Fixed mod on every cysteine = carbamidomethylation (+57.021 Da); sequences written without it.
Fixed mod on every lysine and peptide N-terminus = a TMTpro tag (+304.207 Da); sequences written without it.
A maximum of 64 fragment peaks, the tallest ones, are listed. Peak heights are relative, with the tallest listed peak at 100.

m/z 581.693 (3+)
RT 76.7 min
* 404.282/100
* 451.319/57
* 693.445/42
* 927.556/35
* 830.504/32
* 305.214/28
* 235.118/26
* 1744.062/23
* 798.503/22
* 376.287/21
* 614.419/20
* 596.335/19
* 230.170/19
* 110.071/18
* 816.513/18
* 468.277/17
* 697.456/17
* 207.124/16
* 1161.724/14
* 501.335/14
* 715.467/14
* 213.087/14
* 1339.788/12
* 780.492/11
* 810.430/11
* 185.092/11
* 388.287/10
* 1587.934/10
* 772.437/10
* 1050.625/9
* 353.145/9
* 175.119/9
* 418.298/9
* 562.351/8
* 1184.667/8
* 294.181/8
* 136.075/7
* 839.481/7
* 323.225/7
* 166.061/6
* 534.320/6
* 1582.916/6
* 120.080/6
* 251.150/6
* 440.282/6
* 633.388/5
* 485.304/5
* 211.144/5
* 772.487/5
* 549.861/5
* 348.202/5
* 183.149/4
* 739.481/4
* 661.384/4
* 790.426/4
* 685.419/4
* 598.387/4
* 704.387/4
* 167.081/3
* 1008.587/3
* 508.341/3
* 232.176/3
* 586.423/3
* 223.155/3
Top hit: VPLTTPHLEK, high, 99%
Modifications: only the fixed ones; Elemental formula: C68[13C]14H137N15[15N]4O21; Explained intensity: 63%; Bonds covered: 8 of 9; Protein: Elongator complex protein 1 (Elp1, Q7TT37); Taxon: Mus musculus
Annotation: 451.319 (y1) | 693.445 (y3) | 830.504 (y4) | 927.556 (y5) | 1339.788 (y9) | 404.282 (b1) | 501.335 (b2) | 614.419 (b3) | 715.467 (b4) | 816.513 (b5) | 1050.625 (b7) | 562.351 (y2-18) | 697.456 (b4-18) | 798.503 (b5-18) | 376.287 (a1) | 586.423 (a3) | 183.149 (PL-28 internal) | 207.124 (PH-28 internal) | 211.144 (PL internal) | 223.155 (HL-28 internal) | 235.118 (PH internal) | 251.150 (HL internal) | 348.202 (PHL internal) | 110.071 (imm H) | 305.214 (cleaved tag)

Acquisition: organism=Mus musculus. Sample conditions: material: chondrocytes; extract: total protein (unenriched); fraction: 02. Digested with trypsin. The instrument used was Orbitrap Fusion Lumos.